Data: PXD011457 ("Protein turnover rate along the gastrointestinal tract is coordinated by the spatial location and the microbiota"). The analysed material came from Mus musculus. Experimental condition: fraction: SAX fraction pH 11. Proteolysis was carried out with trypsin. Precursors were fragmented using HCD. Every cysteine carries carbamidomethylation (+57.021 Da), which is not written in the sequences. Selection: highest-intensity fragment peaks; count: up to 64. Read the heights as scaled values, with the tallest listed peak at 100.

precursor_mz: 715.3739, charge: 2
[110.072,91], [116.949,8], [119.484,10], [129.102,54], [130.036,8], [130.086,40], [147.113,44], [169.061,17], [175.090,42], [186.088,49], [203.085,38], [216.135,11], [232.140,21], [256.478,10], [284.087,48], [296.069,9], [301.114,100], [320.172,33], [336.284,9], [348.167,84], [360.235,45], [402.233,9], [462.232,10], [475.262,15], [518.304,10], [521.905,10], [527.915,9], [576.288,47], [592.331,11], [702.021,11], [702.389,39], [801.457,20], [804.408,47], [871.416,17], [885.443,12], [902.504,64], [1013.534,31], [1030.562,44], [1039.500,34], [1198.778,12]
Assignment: GQDVQTVNIDGRK - high, 99%
Modifications: none; Molecular formula: C58H100N20O22; Monoisotopic mass: 1428.7321 Da; Backbone bonds with an ion: 9 of 12; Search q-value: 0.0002; Measured neutral mass: 1428.733 Da; Order not fixed by the main ion series: G1-Q2, N8-I9, G11-R12
Matched peaks:
129.102  y1-H2O
130.086  y1-NH3
147.113  y1
169.061  b2-NH3
186.088  b2
284.087  b3-NH3
301.114  b3
360.235  y3
475.262  y4
702.389  y6
801.457  y7
902.504  y8
1013.534  y9-NH3
1030.562  y9